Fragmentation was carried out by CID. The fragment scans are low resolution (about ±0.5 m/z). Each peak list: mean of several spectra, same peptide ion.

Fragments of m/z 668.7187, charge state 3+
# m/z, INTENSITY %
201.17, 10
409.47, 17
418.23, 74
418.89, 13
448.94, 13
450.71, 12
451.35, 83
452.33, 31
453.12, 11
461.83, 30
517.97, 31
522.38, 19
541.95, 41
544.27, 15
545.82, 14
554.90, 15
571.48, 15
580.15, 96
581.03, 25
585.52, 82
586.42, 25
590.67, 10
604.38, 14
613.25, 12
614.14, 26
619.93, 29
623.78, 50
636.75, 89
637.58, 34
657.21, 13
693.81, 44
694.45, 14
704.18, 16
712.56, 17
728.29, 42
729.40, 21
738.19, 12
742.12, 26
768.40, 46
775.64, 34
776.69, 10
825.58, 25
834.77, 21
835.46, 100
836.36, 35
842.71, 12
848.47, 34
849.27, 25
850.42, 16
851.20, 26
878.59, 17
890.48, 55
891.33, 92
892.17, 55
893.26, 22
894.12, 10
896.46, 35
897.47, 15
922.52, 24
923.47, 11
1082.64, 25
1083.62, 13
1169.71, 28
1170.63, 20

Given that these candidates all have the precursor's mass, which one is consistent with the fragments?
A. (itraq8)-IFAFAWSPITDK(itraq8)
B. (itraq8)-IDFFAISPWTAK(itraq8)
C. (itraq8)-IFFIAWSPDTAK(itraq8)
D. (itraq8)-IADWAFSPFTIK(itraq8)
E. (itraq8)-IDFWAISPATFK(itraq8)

Option C: (itraq8)-IFFIAWSPDTAK(itraq8). The counts of b and y ions that match are 3 for A, 4 for B, 15 for C, 3 for D and 2 for E.

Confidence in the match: confident, 99%
What each peak is:
b1: 418.23
y1: 451.35
y1 iso1: 452.33
y6^2: 461.83
y2: 522.38
b6^2: 541.95
y7^2: 554.90
b7^2: 585.52
y8^2: 590.67
b3-18: 694.45
b3: 712.56
y4: 738.19
b10^2: 742.12
b11-18^2: 768.40
b4: 825.58
y5: 835.46
y5 iso1: 836.36
b5-18: 878.59
b5: 896.46
b5 iso1: 897.47
y6: 922.52
y6 iso1: 923.47
b6: 1082.64
b6 iso1: 1083.62
b7: 1169.71
b7 iso1: 1170.63